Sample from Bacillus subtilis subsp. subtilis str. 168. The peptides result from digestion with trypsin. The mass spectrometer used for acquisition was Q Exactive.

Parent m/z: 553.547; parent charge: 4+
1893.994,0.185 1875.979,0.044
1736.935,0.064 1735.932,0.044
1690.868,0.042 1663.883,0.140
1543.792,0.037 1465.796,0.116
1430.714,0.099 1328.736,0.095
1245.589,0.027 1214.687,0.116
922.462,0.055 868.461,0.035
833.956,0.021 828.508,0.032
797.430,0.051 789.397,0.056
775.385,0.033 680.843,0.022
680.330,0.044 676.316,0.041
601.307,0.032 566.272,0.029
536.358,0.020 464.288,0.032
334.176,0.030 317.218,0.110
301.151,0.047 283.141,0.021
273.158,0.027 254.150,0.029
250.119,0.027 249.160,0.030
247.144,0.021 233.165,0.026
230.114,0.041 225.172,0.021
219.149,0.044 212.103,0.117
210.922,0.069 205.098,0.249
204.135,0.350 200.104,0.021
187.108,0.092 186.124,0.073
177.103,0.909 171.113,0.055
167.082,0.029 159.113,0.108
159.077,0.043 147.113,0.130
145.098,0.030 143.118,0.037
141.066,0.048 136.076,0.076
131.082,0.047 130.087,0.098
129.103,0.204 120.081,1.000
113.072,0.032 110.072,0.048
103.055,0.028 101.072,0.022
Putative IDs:
1. GFIGTAAQHNPRPSELAFLGK (prob. 99%)
PTMs: none | Elemental formula: C100H155N29O28 | Intensity explained: 78% | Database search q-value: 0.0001 | Protein: tRNA threonylcarbamoyladenosine biosynthesis protein TsaB (tsaB, O05516) | Order not shown by the fragments: G1-F2, G4-T5, P11-A17
What each peak is:
120.081 → Imm-F
177.103 → a2
204.135 → y2
205.098 → b2
129.103 → y1-18
1893.994 → y18
147.113 → y1
212.103 → internal NP
1465.796 → y13
1214.687 → y11
317.218 → y3
159.113 → y3^2+
130.087 → y1-17
1328.736 → y12
187.108 → y2-17
186.124 → y2-18
1736.935 → y16 iso1
171.113 → internal IG
797.430 → y14^2+
141.066 → internal GT-18
110.072 → Imm-H
131.082 → internal GT-28
301.151 → internal GTAA
1735.932 → y16
1875.979 → y18-18
159.077 → internal GT
230.114 → internal GTA
143.118 → internal IG-28
868.461 → y16^2+
464.288 → y4
101.072 → Imm-Q
200.104 → internal AQ